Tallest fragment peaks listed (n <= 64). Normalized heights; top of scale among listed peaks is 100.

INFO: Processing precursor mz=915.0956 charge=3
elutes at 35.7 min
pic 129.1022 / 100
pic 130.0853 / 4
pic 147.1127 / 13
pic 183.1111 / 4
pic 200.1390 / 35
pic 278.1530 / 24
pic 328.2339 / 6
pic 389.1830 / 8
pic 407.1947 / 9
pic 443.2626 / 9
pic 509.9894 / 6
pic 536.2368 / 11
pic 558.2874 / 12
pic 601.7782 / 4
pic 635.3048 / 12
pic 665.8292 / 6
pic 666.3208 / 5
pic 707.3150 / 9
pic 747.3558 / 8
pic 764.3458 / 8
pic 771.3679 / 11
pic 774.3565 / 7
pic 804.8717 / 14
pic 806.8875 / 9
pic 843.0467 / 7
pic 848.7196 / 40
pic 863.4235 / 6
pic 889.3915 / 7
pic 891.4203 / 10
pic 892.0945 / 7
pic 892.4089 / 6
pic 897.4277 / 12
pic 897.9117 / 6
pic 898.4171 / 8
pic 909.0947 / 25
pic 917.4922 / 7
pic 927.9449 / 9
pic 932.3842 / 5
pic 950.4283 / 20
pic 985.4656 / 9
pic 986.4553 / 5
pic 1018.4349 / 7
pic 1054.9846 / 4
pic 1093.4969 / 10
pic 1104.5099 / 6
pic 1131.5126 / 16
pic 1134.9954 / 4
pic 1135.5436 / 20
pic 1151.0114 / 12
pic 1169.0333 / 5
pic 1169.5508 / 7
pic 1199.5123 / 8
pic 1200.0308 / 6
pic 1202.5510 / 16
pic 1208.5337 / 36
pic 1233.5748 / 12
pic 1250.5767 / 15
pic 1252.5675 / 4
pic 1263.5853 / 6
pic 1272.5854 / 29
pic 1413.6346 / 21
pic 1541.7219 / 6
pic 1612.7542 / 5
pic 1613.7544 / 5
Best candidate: AKKDDTDDEIAKYDGKWEVEEMK (confidence 99%)
Chemical formula: C118H183N29O44S
Error: -1.6 ppm
Matched intensity: 90%
Backbone bonds with an ion: 20 of 22
From protein: Calnexin (CANX, P27824)
Location: 88-110
Taxon: Homo sapiens
Observed mass: 2742.265 Da
Order not shown by the fragments: T6-D7, G15-K16
Fragment matches:
mz,ion
129.1022,y1-H2O+
130.0853,y1-NH3+
147.1127,y1+
183.1111,b2-NH3+
200.1390,b2+
278.1530,y2+
328.2339,b3+
389.1830,y3-H2O+
407.1947,y3+
443.2626,b4+
536.2368,y4+
558.2874,b5+
601.7782,b11++
635.3048,y5+
665.8292,b12++
707.3150,y11++
747.3558,b13++
764.3458,y6+
771.3679,y12++
774.3565,b7+
804.8717,b14++
806.8875,y13++
848.7196,y21+++
863.4235,y14++
889.3915,b8+
891.4203,y22+++
897.4277,b16++
909.0947,precursor-H2O+++
927.9449,y15++
950.4283,y7+
985.4656,y16++
1018.4349,b9+
1054.9846,b18++
1093.4969,y18++
1104.5099,b19++
1131.5126,b10+
1135.5436,y9+
1151.0114,y19++
1169.0333,b20++
1199.5123,y20-H2O++
1200.0308,y20-NH3++
1202.5510,b11+
1208.5337,y20++
1233.5748,b21++
1250.5767,y10+
1263.5853,y21-H2O++
1272.5854,y21++
1413.6346,y11+
1541.7219,y12+
1612.7542,y13+
1613.7544,y13+ M+1

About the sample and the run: Source organism: Homo sapiens. Protease for the digest: trypsin. The experiment used HCD for fragmentation.